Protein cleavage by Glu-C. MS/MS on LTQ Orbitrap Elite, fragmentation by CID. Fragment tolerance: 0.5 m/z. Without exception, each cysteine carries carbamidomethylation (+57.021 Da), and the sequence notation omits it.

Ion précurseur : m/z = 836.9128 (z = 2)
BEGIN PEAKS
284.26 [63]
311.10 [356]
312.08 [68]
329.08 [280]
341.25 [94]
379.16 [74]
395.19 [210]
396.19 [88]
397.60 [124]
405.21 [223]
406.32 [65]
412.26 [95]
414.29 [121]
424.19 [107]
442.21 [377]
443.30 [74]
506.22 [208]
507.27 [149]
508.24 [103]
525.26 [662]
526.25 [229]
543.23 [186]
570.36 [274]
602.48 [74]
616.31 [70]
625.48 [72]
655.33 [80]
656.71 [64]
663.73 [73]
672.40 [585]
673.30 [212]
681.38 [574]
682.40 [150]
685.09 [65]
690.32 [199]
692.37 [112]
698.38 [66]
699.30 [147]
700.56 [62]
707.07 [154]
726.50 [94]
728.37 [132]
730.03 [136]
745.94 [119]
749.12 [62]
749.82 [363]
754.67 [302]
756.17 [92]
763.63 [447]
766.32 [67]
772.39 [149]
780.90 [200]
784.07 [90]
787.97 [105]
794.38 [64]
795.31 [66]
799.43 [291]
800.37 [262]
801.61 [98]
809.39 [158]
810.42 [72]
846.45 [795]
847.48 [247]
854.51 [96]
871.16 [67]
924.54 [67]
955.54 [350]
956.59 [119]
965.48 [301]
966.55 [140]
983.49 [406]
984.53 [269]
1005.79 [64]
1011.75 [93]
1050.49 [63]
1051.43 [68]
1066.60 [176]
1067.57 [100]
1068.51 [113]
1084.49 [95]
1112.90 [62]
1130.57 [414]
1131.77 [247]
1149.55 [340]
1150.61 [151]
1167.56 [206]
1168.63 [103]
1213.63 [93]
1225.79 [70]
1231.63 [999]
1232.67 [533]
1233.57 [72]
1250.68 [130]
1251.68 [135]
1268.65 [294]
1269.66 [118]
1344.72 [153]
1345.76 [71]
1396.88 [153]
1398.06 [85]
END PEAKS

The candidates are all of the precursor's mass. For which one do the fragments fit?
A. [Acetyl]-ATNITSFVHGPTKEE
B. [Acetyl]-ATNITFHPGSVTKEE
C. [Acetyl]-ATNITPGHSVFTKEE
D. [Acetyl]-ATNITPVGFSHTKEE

The answer is B.

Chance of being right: 99%
Fragment matches:
* 311.10 = b3-H2O
* 329.08 = b3
* 405.21 = y3
* 406.32 = y3 M+1
* 414.29 = a4
* 424.19 = b4-H2O
* 442.21 = b4
* 443.30 = b4 M+1
* 506.22 = y4
* 525.26 = b5-H2O
* 543.23 = b5
* 616.31 = y11++
* 672.40 = b6-H2O
* 690.32 = b6
* 692.37 = y6
* 730.03 = y13++
* 763.63 = b14++
* 799.43 = a7
* 809.39 = b7-H2O
* 846.45 = y8
* 847.48 = y8 M+1
* 924.54 = b8
* 983.49 = y9
* 984.53 = y9 M+1
* 1050.49 = b10-H2O
* 1051.43 = b10-NH3
* 1068.51 = b10
* 1130.57 = y10
* 1131.77 = y10 M+1
* 1149.55 = b11-H2O
* 1167.56 = b11
* 1168.63 = b11 M+1
* 1213.63 = y11-H2O
* 1231.63 = y11
* 1232.67 = y11 M+1
* 1250.68 = b12-H2O
* 1251.68 = b12-NH3
* 1268.65 = b12
* 1269.66 = b12 M+1
* 1344.72 = y12
* 1345.76 = y12 M+1
* 1396.88 = b13
* 1398.06 = b13 M+1